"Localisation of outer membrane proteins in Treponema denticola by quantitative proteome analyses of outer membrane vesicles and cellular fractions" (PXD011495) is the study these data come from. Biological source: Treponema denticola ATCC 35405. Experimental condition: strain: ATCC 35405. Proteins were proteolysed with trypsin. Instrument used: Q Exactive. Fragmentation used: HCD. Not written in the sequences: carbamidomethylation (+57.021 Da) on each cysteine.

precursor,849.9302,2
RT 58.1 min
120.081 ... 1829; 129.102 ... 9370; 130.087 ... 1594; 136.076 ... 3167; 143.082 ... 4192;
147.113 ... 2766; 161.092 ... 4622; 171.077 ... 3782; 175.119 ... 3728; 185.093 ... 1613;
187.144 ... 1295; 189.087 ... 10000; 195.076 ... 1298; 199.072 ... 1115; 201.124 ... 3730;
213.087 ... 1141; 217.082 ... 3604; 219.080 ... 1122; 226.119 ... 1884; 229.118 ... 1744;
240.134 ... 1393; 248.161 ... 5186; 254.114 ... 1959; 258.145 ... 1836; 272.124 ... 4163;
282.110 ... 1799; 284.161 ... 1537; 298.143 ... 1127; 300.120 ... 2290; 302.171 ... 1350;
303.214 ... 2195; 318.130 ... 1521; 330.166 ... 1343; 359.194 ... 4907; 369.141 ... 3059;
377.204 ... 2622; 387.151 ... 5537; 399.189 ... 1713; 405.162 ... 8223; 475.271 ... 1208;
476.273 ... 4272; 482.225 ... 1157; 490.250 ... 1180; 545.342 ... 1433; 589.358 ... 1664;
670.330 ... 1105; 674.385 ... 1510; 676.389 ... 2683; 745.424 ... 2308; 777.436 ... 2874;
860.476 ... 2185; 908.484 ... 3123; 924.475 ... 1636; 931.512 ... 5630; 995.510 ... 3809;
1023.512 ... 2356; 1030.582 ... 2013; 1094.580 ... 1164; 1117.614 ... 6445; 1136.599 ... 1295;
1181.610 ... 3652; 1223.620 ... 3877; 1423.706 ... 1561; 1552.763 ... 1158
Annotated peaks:
129.10 y1-H2O
130.09 y1-NH3
147.11 y1
161.09 a2
171.08 b2-H2O
189.09 b2
199.07 internal-TD-H2O
201.12 internal-IS
217.08 internal-TD
219.08 internal-AM(ox)
229.12 internal-DI
240.13 internal-SVA-H2O
248.16 y2
258.15 internal-SVA
272.12 b3-H2O
284.16 internal-TSL-H2O
300.12 internal-TTD-H2O
302.17 internal-TSL
318.13 internal-TTD
330.17 internal-TDI
359.19 y3-H2O
377.20 y3
387.15 b4-H2O
405.16 b4
476.27 y4
589.36 y5
676.39 y6
777.44 y7
860.48 y8-CH4SO
924.48 y8
931.51 y9-CH4SO
995.51 y9
1030.58 y10-CH4SO
1094.58 y10
1117.61 y11-CH4SO
1181.61 y11
Top candidate: STTDISVAM(ox)TSLVETK
Confidence in the match: almost certain
Modifications: oxidation on M9; Elemental formula: C70H123N17O29S; Theoretical neutral mass: 1697.8393 Da; Mass error: +3.8 ppm; Share of listed intensity explained: 69%; Bonds covered: 13 of 15; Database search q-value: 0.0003; From protein: TldD/PmbA family protein (TDE_1292, Q73N63); Location: 49-64; Measured neutral mass: 1697.846 Da; Order not fixed by the main ion series: S1-T2, T3-D4